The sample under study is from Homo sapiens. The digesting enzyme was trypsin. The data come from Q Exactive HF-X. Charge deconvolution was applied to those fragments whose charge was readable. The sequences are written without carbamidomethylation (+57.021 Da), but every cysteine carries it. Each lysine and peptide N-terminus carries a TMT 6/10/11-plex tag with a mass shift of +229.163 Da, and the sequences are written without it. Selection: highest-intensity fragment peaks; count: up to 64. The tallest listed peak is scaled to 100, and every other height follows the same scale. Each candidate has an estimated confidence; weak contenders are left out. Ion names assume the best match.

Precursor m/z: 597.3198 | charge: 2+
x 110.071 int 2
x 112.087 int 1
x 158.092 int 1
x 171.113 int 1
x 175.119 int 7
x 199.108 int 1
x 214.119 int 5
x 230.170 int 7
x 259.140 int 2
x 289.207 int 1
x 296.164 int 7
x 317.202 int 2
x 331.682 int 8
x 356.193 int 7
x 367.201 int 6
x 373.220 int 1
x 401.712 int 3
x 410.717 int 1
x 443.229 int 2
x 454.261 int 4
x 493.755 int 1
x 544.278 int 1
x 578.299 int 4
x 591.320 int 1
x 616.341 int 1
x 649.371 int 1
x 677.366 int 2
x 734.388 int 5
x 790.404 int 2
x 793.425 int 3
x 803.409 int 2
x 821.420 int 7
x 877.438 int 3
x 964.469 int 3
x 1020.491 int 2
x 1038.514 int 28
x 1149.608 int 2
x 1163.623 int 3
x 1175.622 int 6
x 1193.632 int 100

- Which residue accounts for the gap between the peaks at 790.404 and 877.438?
  With a residue mass of 87.032, serine (S) matches the gap of 87.034.

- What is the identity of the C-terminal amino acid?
  That is arginine (R).

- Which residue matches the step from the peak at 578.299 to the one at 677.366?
  The residue mass of valine (V) is 99.068, which matches the gap of 99.067.

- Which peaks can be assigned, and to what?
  [(175.119, "y1 +R"), (373.220, "y3 +PT"), (259.140, "y5^2 +GS"), (616.341, "y6 +V"), (790.404, "y8 +SS"), (877.438, "y9 +S"), (317.202, "b1 +S"), (578.299, "b4 +SSS"), (677.366, "b5 +V"), (734.388, "b6 +G"), (821.420, "b7 +S"), (158.092, "y1-NH3"), (356.193, "y3-NH3"), (443.229, "y4-NH3"), (803.409, "b7-H2O"), (289.207, "a1"), (649.371, "a5"), (793.425, "a7"), (1193.632, "precursor"), (112.087, "imm R-NH3"), (230.170, "tag ion")]

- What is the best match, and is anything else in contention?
  SSSSVGSPTR
ID confidence: confident

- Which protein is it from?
  Protein TANC2 (TANC2, Q9HCD6), residues 1470 to 1479.